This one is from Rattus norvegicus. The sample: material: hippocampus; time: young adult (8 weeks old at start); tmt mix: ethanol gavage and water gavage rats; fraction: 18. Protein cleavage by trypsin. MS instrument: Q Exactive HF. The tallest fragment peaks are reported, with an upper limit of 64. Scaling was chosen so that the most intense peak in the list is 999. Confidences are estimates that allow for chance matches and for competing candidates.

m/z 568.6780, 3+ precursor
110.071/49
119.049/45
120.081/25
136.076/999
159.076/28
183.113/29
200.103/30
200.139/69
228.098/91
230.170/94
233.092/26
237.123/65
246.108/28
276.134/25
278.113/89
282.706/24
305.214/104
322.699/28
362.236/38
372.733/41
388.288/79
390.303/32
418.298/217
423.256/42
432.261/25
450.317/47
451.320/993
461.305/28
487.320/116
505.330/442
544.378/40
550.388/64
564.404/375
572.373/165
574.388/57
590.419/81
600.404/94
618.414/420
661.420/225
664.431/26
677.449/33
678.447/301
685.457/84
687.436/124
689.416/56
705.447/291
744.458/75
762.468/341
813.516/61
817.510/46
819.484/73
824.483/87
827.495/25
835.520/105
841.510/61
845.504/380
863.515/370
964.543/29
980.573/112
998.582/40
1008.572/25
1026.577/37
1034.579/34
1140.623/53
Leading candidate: (tmtpro)-LSISGTYNLK(tmtpro)
Estimated confidence: almost certain, 99%
Close rivals: n/a
Theoretical neutral mass: 1703.0115 Da
Error: +0.4 ppm
Bonds covered: 9 of 9
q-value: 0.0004
Organism: Rattus norvegicus
Residues whose order the peaks leave open: none
Annotated peaks: 451.320 y1 | 564.404 y2 | 282.706 y2^2+ | 678.447 y3 | 841.510 y4 | 418.298 b1 | 505.330 b2 | 618.414 b3 | 705.447 b4 | 762.468 b5 | 863.515 b6 | 1026.577 b7 | 1140.623 b8 | 661.420 y3-17 | 824.483 y4-17 | 487.320 b2-18 | 600.404 b3-18 | 687.436 b4-18 | 744.458 b5-18 | 845.504 b6-18 | 1008.572 b7-18 | 390.303 a1 | 590.419 a3 | 677.449 a4 | 835.520 a6 | 998.582 a7 | 159.076 GT internal | 228.098 SGT-18 internal | 246.108 SGT internal | 278.113 YN internal | 136.076 imm Y | 305.214 cleaved tag
Probable second peptide in the scan: (tmtpro)-GPILQLNNVK(tmtpro) (3+), giving 550.388 y2 | 572.373 b3 | 664.431 y3 | 685.457 b4 | 813.516 b5